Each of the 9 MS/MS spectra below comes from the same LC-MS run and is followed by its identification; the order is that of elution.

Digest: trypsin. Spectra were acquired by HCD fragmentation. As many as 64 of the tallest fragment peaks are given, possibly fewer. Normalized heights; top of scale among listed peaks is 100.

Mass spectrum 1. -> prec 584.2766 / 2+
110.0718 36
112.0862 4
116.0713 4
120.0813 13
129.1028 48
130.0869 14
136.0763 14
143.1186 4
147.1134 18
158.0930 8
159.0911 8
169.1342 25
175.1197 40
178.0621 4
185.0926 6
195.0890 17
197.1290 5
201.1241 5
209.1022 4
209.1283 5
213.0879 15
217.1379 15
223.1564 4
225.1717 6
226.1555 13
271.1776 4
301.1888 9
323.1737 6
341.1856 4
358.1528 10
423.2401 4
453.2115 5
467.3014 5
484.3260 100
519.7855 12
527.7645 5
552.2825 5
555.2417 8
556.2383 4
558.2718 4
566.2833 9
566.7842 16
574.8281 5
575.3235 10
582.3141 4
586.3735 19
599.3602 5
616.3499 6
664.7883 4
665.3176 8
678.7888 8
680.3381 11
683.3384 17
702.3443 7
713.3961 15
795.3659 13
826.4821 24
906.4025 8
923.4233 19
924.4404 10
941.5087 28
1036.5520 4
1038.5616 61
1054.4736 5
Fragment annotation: y1 +R (175.1197), y3 +TF (423.2401), y4 +E (552.2825), y5 +Q (680.3381), y6 +D (795.3659), y7 +Q (923.4233), y8 +M (1054.4736), y1-NH3 (158.0930), y7-NH3 (906.4025), y7-H2O^2 (453.2115), a2 (217.1379), imm. R-NH3 (112.0862), imm. F (120.0813)
Likeliest peptide: LMQDQETFR
Confidence: almost certain
Competing matches: none found
Neutral mass: 1166.539 Da

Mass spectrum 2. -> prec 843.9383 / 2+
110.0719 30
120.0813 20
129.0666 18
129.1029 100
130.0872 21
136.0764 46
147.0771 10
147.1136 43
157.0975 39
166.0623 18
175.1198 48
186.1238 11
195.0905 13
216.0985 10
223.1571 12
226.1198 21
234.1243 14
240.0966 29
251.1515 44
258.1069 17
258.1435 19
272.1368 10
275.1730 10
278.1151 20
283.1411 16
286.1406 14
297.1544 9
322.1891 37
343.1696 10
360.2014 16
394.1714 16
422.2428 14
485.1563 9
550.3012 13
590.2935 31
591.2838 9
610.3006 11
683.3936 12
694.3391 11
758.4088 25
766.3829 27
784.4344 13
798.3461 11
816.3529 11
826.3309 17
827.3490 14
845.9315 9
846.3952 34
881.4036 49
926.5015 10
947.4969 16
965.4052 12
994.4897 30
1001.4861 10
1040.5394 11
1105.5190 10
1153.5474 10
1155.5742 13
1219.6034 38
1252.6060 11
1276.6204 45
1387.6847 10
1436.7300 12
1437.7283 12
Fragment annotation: y1 +K (147.1136), y10 (1153.5474), y11 +V (1252.6060), y13 +AL (1436.7300), b2 +LH (251.1515), b3 +A (322.1891), y1-H2O (129.1029), y1-NH3 (130.0872), y2-H2O (258.1435), a2 (223.1571), imm. H (110.0719), imm. Y (136.0764), y13 M+1 (1437.7283)
Likeliest peptide: LHALVEYNTVEAAEK
Confidence: highly likely
Competing matches: none found
Neutral mass: 1685.862 Da

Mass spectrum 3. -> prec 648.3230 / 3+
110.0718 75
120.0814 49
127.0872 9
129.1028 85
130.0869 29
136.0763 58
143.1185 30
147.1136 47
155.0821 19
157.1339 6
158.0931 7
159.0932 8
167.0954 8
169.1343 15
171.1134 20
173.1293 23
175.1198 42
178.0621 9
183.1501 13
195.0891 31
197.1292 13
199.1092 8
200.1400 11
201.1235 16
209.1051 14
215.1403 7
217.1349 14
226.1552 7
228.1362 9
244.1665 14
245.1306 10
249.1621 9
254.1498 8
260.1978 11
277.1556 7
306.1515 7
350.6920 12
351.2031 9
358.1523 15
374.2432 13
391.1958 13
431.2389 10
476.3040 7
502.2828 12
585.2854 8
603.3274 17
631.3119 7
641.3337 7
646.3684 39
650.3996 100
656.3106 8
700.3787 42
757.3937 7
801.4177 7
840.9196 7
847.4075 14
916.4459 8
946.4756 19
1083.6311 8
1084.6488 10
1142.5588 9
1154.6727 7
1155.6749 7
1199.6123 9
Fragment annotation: y1 +R (175.1198), y4 +GAQ (431.2389), y5 +A (502.2828), y6 +T (603.3274), y7 +P (700.3787), y7^2 (350.6920), y8 +T (801.4177), y9 +D (916.4459), b2 +FP (245.1306), b6 (641.3337), b11 (1142.5588), y1-NH3 (158.0931), y17-H2O^2 (840.9196), a2 (217.1349), imm. F (120.0814)
Likeliest peptide: FPPPTTPSTTDTPTAGAQR
Confidence: almost certain
Competing matches: none found
Neutral mass: 1941.947 Da

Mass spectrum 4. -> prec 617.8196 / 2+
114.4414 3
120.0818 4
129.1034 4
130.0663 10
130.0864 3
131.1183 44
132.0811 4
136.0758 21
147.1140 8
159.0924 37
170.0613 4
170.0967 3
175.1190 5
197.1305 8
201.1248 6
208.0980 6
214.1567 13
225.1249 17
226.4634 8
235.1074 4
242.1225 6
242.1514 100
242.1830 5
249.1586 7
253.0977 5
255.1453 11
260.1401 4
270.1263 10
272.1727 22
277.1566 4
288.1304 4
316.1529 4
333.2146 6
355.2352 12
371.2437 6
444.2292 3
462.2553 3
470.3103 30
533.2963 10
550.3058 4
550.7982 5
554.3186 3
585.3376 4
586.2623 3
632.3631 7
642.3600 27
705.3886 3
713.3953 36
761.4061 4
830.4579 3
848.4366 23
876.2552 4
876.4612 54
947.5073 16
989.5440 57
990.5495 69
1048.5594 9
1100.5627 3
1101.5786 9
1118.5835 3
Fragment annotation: y1 +K (147.1140), y3 +SV (333.2146), y4 +E (462.2553), y5 +A (533.2963), y6 +V (632.3631), y7 +E (761.4061), y8 +S (848.4366), y9 +V (947.5073), y10 +T (1048.5594), b2 +WT (288.1304), y1-H2O (129.1034), y1-NH3 (130.0864), b2-H2O (270.1263), a2 (260.1401), imm. W (159.0924)
Likeliest peptide: WTVSEVAESVK
Confidence: almost certain
Competing matches: none found
Neutral mass: 1233.625 Da

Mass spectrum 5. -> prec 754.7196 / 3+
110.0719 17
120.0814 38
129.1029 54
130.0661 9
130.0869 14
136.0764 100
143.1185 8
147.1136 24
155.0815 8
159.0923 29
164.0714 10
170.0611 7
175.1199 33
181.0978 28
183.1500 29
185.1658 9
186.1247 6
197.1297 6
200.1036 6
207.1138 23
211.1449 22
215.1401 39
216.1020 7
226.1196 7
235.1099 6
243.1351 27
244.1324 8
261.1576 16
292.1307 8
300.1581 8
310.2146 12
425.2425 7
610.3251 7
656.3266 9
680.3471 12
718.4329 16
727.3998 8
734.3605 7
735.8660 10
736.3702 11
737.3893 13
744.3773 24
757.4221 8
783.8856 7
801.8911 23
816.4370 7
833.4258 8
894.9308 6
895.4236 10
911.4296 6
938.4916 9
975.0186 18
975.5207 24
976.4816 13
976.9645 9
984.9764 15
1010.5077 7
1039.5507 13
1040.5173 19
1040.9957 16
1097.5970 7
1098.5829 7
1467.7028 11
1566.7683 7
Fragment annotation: y1 +K (147.1136), y2 +N (261.1576), y8 (911.4296), y13 (1467.7028), y13^2 (734.3605), y14 +V (1566.7683), y14^2 (783.8856), y15^2 +V (833.4258), y17^2 +PI (938.4916), y19^2 +GS (1010.5077), b2 +LE (243.1351), b3 +G (300.1581), y1-H2O (129.1029), y1-NH3 (130.0869), y2-NH3 (244.1324), a2 (215.1401), internal PIV (310.2146), imm. F (120.0814)
Likeliest peptide: LEGSPIVVAQNDKFDASMVNK
Confidence: highly likely
Competing matches: none found
Neutral mass: 2261.137 Da

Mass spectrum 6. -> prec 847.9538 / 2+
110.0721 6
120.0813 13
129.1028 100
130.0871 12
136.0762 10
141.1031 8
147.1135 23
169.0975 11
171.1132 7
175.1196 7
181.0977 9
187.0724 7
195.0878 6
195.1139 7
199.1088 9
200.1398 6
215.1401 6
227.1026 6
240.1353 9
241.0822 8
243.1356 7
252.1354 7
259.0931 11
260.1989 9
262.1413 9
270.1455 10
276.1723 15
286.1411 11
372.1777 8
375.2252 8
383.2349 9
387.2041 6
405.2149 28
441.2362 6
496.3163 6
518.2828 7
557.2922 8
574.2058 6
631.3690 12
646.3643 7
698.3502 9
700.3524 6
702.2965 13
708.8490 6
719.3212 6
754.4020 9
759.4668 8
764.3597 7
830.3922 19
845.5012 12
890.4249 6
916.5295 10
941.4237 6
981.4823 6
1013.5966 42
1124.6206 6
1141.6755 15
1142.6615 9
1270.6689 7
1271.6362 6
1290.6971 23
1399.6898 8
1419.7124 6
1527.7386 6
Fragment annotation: y1 +K (147.1135), y2 +D (262.1413), y3 +L (375.2252), y11 (1290.6971), b2 +FK (276.1723), b3 +E (405.2149), y1-H2O (129.1028), y1-NH3 (130.0871), b3-H2O (387.2041), imm. F (120.0813)
Likeliest peptide: FKEPENTTLFILDK
Confidence: highly likely
Competing matches: none found
Neutral mass: 1693.893 Da

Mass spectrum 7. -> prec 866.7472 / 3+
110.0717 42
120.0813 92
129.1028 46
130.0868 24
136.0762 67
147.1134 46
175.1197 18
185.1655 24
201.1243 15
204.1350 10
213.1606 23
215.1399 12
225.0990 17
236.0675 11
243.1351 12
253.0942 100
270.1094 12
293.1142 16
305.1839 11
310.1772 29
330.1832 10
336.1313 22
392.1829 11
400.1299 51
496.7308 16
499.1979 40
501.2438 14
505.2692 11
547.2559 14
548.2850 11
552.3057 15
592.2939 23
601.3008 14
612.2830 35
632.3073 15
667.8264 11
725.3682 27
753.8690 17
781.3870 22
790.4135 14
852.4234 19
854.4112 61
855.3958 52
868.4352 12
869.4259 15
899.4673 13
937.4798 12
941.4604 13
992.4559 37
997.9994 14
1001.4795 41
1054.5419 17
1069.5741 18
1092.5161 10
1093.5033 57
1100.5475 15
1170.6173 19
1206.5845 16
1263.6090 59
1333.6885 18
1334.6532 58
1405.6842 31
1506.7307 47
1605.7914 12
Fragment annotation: y1 +K (147.1134), y2 +G (204.1350), y3 +T (305.1839), y8 (781.3870), y9 +A (852.4234), b2 +VL (213.1606), b4 +YE (505.2692), y1-H2O (129.1028), y1-NH3 (130.0868), a2 (185.1655), internal YEV (392.1829), imm. F (120.0813), imm. Y (136.0762)
Likeliest peptide: VLYEVFPM(ox)SFLM(ox)EQAGGQSFTGK
Confidence: highly likely
Competing matches: none found
Neutral mass: 2597.220 Da
Likely interfering peptide: EASIYTGITIAEYFR (2+), giving y1 (175.1197), y7 (899.4673), y9 (1069.5741), y10 (1170.6173), y11 (1333.6885)

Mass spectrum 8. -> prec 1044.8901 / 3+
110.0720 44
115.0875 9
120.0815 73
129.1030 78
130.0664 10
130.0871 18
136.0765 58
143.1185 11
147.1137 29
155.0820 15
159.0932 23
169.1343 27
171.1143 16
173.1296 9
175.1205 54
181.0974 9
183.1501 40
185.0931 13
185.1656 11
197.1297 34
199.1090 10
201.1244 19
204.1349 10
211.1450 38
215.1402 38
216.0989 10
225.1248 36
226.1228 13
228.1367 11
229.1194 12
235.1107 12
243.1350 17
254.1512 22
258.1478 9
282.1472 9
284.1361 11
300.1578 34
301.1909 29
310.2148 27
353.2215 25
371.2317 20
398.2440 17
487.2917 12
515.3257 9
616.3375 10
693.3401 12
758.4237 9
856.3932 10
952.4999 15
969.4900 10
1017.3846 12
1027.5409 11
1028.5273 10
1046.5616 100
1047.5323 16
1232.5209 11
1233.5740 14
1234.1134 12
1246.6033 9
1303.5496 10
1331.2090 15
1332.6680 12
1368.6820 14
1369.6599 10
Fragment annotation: y1 +K (147.1137), y5 (487.2917), y6 +E (616.3375), y17^2 (952.4999), y24^2 (1331.2090), b2 +LG (171.1143), b4 +VT (371.2317), y1-H2O (129.1030), y1-NH3 (130.0871), y6-NH3^2 (300.1578), b4-H2O (353.2215), a2 (143.1185), internal GVT (258.1478), internal PVL (310.2148), imm. H (110.0720), imm. F (120.0815), imm. Y (136.0765)
Likeliest peptide: LGVTTPVLYAVDPVTHTLTFEYVEGPSVK
Confidence: highly likely
Competing matches: none found
Neutral mass: 3131.648 Da

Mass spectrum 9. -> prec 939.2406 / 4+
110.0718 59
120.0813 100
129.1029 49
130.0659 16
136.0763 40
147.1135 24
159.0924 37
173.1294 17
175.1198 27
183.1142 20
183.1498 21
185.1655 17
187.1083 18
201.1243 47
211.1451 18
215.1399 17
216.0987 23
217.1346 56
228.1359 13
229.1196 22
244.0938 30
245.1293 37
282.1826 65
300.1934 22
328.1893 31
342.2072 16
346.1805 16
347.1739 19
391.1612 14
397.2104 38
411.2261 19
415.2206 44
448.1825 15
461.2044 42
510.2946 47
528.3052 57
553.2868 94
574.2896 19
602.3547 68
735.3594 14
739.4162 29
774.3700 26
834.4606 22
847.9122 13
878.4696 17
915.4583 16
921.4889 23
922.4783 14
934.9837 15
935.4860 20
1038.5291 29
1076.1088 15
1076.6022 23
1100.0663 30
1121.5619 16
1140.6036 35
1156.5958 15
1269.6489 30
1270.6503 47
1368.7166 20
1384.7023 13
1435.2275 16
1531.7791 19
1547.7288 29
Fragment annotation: y1 +K (147.1135), y6 (602.3547), y7 +H (739.4162), y12 (1140.6036), y13 +E (1269.6489), y14 +V (1368.7166), y15 +Y (1531.7791), y18^2 +HSL (934.9837), y22^2 (1100.0663), y23^2 +I (1156.5958), y25^2 +NN (1270.6503), y27^2 +DI (1384.7023), y28^2 +T (1435.2275), y30^3 +PF (1038.5291), b2 +IS (201.1243), b3 +V (300.1934), b5 +LD (528.3052), y1-H2O (129.1029), b2-H2O (183.1142), b3-H2O (282.1826), b5-H2O (510.2946), a2 (173.1294), internal IP-CO (183.1498), internal SV (187.1083), internal IP (211.1451), internal PF-CO (217.1346), internal IN (228.1359), internal LD (229.1196), internal PF (245.1293), internal VLD (328.1893), internal PFT (346.1805), internal SVLD (415.2206), internal PFTD (461.2044), internal PFTDI (574.2896), imm. H (110.0718), imm. F (120.0813), imm. Y (136.0763), y18^2 M+1 (935.4860)
Likeliest peptide: ISVLDIPFTDINNISSGVHSLYVEGSSAVHPSSLAK
Confidence: highly likely
Competing matches: none found
Neutral mass: 3752.933 Da